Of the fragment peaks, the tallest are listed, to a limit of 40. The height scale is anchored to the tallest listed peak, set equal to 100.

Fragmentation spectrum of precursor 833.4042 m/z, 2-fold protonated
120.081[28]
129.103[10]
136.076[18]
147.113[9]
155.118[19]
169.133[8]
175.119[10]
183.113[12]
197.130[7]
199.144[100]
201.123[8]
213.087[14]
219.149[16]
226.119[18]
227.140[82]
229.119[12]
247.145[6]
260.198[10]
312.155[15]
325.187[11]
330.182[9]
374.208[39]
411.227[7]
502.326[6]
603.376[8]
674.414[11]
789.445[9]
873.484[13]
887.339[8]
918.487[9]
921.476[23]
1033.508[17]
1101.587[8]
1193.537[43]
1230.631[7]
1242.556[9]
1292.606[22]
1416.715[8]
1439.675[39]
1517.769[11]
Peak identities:
  147.113 y1 +K
  260.198 y2 +L
  502.326 y4 +LE
  603.376 y5 +T
  674.414 y6 +A
  789.445 y7 +D
  918.487 y8 +E
  1033.508 y9 +D
  1193.537 y10 +C[Carbamidomethyl]
  1292.606 y11 +V
  1439.675 y12 +F
  227.140 b2 +[Delta:H(2)C(2)]-TV
  374.208 b3 +F
  129.103 y1-H2O
  199.144 a2
  219.149 int(VF-CO)
  247.145 int(VF)
  120.081 immonium F
Candidate peptides:
#1 [Delta:H(2)C(2)]-TVFVC[Carbamidomethyl]DEDATLELK	70%
Precursor neutral mass: 1664.794 Da

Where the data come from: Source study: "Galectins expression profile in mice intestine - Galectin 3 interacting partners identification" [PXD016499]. Taxon: Mus musculus. Recorded for this sample: strain: C57BL/6; material: jejunum enterocytes. Protease used: trypsin. Frag. method: HCD.